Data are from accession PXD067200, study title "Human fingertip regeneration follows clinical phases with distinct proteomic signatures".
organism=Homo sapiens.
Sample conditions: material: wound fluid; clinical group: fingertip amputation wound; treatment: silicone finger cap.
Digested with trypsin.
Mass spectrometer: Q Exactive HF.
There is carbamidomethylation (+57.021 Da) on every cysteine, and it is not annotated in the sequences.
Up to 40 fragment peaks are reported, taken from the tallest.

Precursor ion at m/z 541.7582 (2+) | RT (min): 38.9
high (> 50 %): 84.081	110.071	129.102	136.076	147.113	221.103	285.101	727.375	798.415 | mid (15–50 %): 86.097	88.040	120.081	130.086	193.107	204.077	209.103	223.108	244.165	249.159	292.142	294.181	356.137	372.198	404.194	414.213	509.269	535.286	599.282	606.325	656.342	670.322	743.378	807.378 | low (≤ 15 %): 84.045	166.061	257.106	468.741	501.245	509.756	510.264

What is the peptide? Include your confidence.
1. M(ox)HAAFGGTFK - 99%

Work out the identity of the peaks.
K-NH3 immonium (84.081), H immonium (110.071), F immonium (120.081), y1-H2O (129.102), y1-NH3 (130.086), y1 (147.113), b2-CH4SO (221.103), a2 (257.106), b2 (285.101), b3-CH4SO (292.142), y2 (294.181), b3 (356.137), y5 (509.269), p-CH4SO²⁺ (509.756), y6 (656.342), y7 (727.375), y8 (798.415)
Another precursor seems to contribute: LYHAFSAM(ox)K [z=2] - b3 (414.213), y5 (599.282), y6 (670.322), y7 (807.378)